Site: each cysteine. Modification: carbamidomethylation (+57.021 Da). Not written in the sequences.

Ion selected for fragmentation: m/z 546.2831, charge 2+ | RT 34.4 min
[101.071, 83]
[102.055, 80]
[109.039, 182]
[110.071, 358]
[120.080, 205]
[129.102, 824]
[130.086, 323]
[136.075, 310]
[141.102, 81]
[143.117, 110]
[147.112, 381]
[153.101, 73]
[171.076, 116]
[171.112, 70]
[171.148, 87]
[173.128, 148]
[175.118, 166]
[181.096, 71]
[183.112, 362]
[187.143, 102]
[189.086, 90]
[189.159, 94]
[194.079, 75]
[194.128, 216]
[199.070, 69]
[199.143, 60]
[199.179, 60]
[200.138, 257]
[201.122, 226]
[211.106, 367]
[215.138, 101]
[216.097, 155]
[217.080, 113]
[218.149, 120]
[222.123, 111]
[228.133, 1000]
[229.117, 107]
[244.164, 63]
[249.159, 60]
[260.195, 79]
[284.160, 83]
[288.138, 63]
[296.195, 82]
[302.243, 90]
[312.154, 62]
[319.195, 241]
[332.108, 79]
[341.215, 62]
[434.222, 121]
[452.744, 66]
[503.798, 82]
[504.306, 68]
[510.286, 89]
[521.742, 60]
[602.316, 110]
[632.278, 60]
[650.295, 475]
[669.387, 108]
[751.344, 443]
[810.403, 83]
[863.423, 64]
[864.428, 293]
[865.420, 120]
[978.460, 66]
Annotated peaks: 228.13 (b2); 129.10 (y1-H2O); 650.30 (y6); 751.34 (y7); 147.11 (y1); 211.11 (b2-NH3); 130.09 (y1-NH3); 864.43 (y8); 200.14 (a2); 319.20 (y3); 201.12 (y2-NH3); 434.22 (y4); 218.15 (y2); 171.08 (int TS-H2O); 217.08 (int SE); 187.14 (int LT-CO); 215.14 (int LT); 189.09 (int TS); 102.06 (immonium E); 332.11 (int SED); 199.07 (int SE-H2O); 978.46 (y9); 341.22 (b3)
ID: LNLTSEDTAK [99%]
Chemical formula: C45H78N12O19
Calculated monoisotopic mass: 1090.5506 Da
Bonds covered: 8 of 9
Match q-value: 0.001
Observed mass: 1090.552 Da
Residues whose order the peaks leave open: S5-E6

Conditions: Organism(s): Saccharomycopsis capsularis. The sample: strain: CBS5638; material: cells; time: 3 days (vegetative growth); medium: YPD agar. The peptides result from digestion with trypsin. Which instrument and fragmentation? Q Exactive and HCD.